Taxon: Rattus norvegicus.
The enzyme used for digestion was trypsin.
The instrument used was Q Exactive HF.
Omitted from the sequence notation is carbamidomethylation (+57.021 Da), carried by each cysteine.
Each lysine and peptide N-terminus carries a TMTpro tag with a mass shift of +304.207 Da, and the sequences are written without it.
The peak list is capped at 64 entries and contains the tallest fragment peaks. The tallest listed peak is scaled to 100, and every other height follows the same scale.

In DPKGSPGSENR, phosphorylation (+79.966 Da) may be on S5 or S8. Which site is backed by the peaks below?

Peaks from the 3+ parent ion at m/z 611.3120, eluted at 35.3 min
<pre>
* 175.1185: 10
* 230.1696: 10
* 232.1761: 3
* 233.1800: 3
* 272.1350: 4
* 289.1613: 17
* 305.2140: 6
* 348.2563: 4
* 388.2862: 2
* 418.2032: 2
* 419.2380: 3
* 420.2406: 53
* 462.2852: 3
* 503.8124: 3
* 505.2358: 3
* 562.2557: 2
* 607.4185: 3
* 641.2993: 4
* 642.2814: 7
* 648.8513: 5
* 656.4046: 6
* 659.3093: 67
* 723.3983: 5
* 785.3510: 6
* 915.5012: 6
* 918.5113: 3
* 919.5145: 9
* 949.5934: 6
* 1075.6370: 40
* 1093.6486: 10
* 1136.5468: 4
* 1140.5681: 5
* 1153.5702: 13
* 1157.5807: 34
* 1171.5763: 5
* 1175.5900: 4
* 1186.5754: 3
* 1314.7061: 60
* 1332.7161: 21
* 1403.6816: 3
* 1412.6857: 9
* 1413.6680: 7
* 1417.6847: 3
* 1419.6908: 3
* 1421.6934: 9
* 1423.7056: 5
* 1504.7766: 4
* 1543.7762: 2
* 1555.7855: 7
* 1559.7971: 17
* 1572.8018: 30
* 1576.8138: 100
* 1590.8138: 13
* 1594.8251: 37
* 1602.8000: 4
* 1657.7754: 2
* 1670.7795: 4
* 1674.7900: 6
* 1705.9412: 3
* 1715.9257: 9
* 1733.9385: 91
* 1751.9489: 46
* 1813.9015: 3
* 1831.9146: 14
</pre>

Modification site S5, peptide DPKGS[Phospho]PGSENR. Ion evidence (y4 at 505.2358, y5 at 562.2557 and y6 at 659.3093) fits S5, not S8.

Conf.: near certain, 99%
Peak identities: 659.3093 is y6, 1314.7061 is y10-H3PO4, 420.2406 is b1, 1075.6370 is b5-H3PO4, 289.1613 is y2, 1831.9146 is p, 175.1185 is y1, 1412.6857 is y10, 642.2814 is y6-NH3, 785.3510 is y8-H3PO4, 305.2140 is whole tag, 949.5934 is b3, 723.3983 is b9-H3PO4²⁺, 641.2993 is y6-H2O, 272.1350 is y2-NH3, 503.8124 is b4²⁺, 505.2358 is y4, 562.2557 is y5, 418.2032 is y3